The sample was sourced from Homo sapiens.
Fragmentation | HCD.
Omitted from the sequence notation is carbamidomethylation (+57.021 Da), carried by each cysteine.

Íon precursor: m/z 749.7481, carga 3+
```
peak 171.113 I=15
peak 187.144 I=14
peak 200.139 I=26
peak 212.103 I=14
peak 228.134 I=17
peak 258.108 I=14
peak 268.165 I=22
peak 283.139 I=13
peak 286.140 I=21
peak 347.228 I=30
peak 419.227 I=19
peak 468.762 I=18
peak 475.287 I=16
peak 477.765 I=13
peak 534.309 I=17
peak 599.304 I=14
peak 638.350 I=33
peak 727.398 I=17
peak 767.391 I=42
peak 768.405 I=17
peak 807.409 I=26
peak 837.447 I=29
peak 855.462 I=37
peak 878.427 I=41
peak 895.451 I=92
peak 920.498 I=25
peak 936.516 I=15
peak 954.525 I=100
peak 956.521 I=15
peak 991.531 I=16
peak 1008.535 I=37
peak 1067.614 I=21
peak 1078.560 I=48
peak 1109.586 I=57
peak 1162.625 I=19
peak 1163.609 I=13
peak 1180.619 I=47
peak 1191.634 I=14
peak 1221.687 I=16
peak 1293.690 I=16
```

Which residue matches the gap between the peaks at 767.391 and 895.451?
Observed 128.060, residue mass 128.059, matched to glutamine (Q).

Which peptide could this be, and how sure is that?
NLKPLSDSVIATIQEYQSLK, very high, 99%

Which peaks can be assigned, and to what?
954.525 [b9]; 895.451 [y7]; 1109.586 [y9]; 1180.619 [y10]; 767.391 [y6]; 878.427 [y7-NH3]; 855.462 [b8]; 1008.535 [y8]; 638.350 [y5]; 347.228 [y3]; 837.447 [b8-H2O]; 200.139 [a2]; 1067.614 [b10]; 419.227 [b8-H2O²⁺]; 468.762 [b9-H2O²⁺]; 534.309 [b10²⁺]; 228.134 [b2]; 475.287 [y4]; 1221.687 [b12-H2O]; 936.516 [b9-H2O]; 258.108 [internal-QE]; 599.304 [internal-PLSDSV]; 477.765 [b9²⁺]